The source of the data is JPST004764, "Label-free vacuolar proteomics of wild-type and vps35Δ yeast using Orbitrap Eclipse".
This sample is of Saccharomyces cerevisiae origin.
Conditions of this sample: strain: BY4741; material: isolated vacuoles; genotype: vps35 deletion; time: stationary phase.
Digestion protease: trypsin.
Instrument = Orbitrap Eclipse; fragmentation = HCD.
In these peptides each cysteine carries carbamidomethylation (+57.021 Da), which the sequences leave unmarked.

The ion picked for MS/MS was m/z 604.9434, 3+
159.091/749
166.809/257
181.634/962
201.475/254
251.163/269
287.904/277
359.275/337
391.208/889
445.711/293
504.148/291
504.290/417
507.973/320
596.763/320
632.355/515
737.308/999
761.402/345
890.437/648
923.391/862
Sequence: PGHVLQEEWDQAM[Oxidation]EK
Assignment confidence: high
Elemental formula: C78H117N21O27S; Precursor mass error: -3.6 ppm; Matched intensity: 60%; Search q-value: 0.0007; Organism: Saccharomyces cerevisiae; Neutral mass: 1811.808 Da; Residues whose order the peaks leave open: P1-V4, D10-K15
Fragment assignments: y6 at 737.308, b4 at 391.208, y7 at 923.391, W immonium at 159.091, b8 at 890.437, b6 at 632.355, b5 at 504.290, b7 at 761.402